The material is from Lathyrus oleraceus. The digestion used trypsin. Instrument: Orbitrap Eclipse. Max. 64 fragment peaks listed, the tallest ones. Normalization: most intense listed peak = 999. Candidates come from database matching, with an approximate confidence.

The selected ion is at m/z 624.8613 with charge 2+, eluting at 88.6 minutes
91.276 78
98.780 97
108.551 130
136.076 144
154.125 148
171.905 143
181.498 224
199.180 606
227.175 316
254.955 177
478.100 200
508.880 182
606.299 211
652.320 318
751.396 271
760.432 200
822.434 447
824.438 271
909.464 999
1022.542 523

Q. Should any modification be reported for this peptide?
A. Yes, report carbamidomethylation on C7.

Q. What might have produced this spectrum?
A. LLLSAVC(+57.02)FAVR
Match confidence: confident
Could also be: none in contention

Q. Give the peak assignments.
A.
199.180	a2
227.175	b2
652.320	y5
751.396	y6
822.434	y7
909.464	y8
1022.542	y9

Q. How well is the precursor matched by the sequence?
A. Error +1.6 ppm vs. calculated m/z 624.8603.

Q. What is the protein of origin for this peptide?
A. Protein RETICULATA-RELATED 4 (KIW84_074924, A0A9D5A168, Pisum sativum), residues 345 to 355.

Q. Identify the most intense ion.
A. For m/z 909.464, the assignment is y8: the last 8 residues (SAVCFAVR), charge 1+.